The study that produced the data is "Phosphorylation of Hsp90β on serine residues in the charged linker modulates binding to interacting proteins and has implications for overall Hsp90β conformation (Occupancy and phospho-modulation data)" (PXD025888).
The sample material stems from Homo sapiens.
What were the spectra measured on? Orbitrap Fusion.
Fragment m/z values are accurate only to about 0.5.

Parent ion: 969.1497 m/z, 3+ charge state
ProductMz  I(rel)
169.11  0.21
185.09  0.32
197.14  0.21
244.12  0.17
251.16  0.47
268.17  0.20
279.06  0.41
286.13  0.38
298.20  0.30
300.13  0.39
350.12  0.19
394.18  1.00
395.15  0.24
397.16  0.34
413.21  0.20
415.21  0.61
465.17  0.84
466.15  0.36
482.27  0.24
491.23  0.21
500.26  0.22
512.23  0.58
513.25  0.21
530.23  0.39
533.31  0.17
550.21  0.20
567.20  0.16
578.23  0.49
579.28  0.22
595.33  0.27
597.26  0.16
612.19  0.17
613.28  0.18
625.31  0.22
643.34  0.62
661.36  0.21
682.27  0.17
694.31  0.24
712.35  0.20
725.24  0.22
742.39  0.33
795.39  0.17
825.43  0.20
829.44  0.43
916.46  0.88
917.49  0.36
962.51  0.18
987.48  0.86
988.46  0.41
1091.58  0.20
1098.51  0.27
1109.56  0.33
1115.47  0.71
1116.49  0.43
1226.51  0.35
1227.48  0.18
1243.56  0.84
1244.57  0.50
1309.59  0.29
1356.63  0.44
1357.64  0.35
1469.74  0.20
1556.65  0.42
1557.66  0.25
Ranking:
  DYDALFPVAEDISLLQQASSVLDETR(+10) (0.99)
Cleavages seen: 18 of 25
Organism: Homo sapiens
Neutral mass: 2904.427 Da
Order not shown by the fragments: D1-Y2, P7-S13
Annotation:
- y1, 185.09
- a2, 251.16
- y2-H2O, 268.17
- b2, 279.06
- y2, 286.13
- b3, 394.18
- b3 iso1, 395.15
- y3, 415.21
- b4, 465.17
- b4 iso1, 466.15
- y4-H2O, 512.23
- y4-H2O iso1, 513.25
- y4, 530.23
- a5, 550.21
- b5, 578.23
- b5 iso1, 579.28
- y5-H2O, 625.31
- y5, 643.34
- b6, 725.24
- y6, 742.39
- y7, 829.44
- y8, 916.46
- y8 iso1, 917.49
- y9, 987.48
- y9 iso1, 988.46
- y10-NH3, 1098.51
- y10, 1115.47
- y10 iso1, 1116.49
- y11, 1243.56
- y11 iso1, 1244.57
- y12, 1356.63
- y12 iso1, 1357.64
- y13, 1469.74